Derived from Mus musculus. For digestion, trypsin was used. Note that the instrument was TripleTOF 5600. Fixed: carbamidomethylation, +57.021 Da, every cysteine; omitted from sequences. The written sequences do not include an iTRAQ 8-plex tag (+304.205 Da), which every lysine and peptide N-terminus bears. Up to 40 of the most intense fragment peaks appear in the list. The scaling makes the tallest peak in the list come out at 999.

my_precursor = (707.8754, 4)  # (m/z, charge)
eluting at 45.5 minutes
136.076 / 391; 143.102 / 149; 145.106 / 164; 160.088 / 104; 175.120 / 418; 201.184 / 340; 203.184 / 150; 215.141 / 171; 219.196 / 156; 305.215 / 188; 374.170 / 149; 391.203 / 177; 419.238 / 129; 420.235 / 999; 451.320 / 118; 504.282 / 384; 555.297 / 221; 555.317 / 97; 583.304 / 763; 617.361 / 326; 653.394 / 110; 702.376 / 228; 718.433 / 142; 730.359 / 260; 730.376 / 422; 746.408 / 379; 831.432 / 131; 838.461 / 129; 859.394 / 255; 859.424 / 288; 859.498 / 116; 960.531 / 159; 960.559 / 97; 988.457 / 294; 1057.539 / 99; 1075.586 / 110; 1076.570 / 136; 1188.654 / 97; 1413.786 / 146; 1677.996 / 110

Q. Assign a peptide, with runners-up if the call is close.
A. DYFEEYGKIDTIEIITDR (99%)

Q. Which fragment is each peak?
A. 420.235 [b(1)]; 583.304 [b(2)]; 730.376 [b(3)]; 175.120 [y(1)]; 136.076 [immonium Y]; 504.282 [y(4)]; 746.408 [y(6)]; 617.361 [y(5)]; 988.457 [b(5)]; 859.424 [b(4)]; 702.376 [a(3)]; 305.215 [cleaved tag]; 391.203 [y(3)]; 215.141 [internal-TI]; 960.531 [y(8)]; 374.170 [y(3)-NH3]; 859.498 [y(7)]; 653.394 [internal-YGK]; 1075.586 [y(9)]; 1677.996 [y(12)]; 1057.539 [y(9)-H2O]; 555.317 [a(2)]; 1188.654 [y(10)]